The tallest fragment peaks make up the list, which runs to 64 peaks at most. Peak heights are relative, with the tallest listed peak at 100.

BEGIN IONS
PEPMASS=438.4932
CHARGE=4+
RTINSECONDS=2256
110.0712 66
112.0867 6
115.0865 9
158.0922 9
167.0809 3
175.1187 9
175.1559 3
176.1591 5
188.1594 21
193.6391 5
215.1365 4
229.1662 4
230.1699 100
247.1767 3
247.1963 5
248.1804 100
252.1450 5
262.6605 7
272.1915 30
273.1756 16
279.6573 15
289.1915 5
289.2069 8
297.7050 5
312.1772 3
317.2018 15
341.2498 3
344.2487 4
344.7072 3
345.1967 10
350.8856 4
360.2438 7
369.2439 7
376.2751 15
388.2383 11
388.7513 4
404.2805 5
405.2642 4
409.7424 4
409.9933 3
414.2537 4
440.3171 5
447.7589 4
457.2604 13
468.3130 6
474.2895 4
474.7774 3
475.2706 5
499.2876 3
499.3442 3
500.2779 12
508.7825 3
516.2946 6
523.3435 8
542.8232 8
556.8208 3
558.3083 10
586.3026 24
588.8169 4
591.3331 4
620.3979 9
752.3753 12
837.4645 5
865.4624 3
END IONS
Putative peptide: [+229.1629]-RVHT[+79.9663]GDRPFK[+229.1629] (secure, 99%)
Mods: a TMT 6/10/11-plex tag on the N-terminus, phosphorylation on T4 and a TMT 6/10/11-plex tag on K10
Chemical formula: C69[13C]8H126N21[15N]2O21P
Calculated mass: 1749.9445 Da
Precursor error: -0.5 ppm
Matched intensity: 32%
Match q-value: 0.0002
Neutral mass: 1749.944 Da
Identified fragments: 376.2751 (y1); 523.3435 (y2); 620.3979 (y3); 388.7513 (y4²⁺); 474.7774 (y6²⁺); 193.6391 (b1²⁺); 516.2946 (y7-H3PO4²⁺); 468.3130 (b2-NH3); 110.0712 (imm. H); 112.0867 (imm. R-NH3); 230.1699 (cleaved tag)

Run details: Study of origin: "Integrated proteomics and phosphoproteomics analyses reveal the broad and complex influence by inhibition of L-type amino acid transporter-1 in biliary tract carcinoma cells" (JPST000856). organism=Homo sapiens. Recorded for this sample: strain: KKU-213; material: biliary tract cancer cells; extract: IMAC phosphopeptide enrichment. Digest: trypsin. Source instrument: Q Exactive.